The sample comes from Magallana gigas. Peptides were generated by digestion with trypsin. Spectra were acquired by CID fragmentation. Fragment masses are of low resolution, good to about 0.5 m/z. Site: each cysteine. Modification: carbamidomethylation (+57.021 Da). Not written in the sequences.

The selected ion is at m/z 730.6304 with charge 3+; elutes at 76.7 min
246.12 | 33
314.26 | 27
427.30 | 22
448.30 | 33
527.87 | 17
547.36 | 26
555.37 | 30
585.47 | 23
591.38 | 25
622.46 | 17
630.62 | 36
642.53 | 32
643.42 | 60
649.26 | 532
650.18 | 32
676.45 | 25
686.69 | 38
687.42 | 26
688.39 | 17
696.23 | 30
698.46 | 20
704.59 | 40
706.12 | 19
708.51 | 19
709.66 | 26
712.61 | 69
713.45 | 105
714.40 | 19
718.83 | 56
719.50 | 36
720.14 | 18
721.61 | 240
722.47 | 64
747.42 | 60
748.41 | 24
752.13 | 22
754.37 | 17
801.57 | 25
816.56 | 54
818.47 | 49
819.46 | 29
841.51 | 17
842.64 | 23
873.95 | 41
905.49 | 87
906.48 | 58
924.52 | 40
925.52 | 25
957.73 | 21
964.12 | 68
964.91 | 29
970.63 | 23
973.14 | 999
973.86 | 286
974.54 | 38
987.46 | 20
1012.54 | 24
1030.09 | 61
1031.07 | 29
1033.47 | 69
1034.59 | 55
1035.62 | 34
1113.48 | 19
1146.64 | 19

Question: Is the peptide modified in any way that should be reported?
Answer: No, there is none to report.

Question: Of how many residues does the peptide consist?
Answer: Its length is 18 residues.

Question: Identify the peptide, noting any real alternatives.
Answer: MNPTDEMSDDQKEYEAMR (0.99)

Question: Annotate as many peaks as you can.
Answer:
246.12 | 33 [b2]
314.26 | 27 [?]
427.30 | 22 [?]
448.30 | 33 [?]
527.87 | 17 [?]
547.36 | 26 [?]
555.37 | 30 [?]
585.47 | 23 [y9(2+)]
591.38 | 25 [?]
622.46 | 17 [?]
630.62 | 36 [?]
642.53 | 32 [?]
643.42 | 60 [?]
649.26 | 532 [y16(3+)]
650.18 | 32 [?]
676.45 | 25 [?]
686.69 | 38 [?]
687.42 | 26 [?]
688.39 | 17 [?]
696.23 | 30 [?]
698.46 | 20 [?]
704.59 | 40 [?]
706.12 | 19 [?]
708.51 | 19 [?]
709.66 | 26 [?]
712.61 | 69 [?]
713.45 | 105 [?]
714.40 | 19 [?]
718.83 | 56 [?]
719.50 | 36 [?]
720.14 | 18 [?]
721.61 | 240 [?]
722.47 | 64 [?]
747.42 | 60 [?]
748.41 | 24 [?]
752.13 | 22 [?]
754.37 | 17 [?]
801.57 | 25 [?]
816.56 | 54 [y13(2+)]
818.47 | 49 [?]
819.46 | 29 [?]
841.51 | 17 [?]
842.64 | 23 [?]
873.95 | 41 [y14(2+)]
905.49 | 87 [?]
906.48 | 58 [?]
924.52 | 40 [y15(2+)]
925.52 | 25 [?]
957.73 | 21 [?]
964.12 | 68 [?]
964.91 | 29 [?]
970.63 | 23 [?]
973.14 | 999 [y16(2+)]
973.86 | 286 [?]
974.54 | 38 [?]
987.46 | 20 [?]
1012.54 | 24 [?]
1030.09 | 61 [y17(2+)]
1031.07 | 29 [?]
1033.47 | 69 [?]
1034.59 | 55 [?]
1035.62 | 34 [?]
1113.48 | 19 [?]
1146.64 | 19 [?]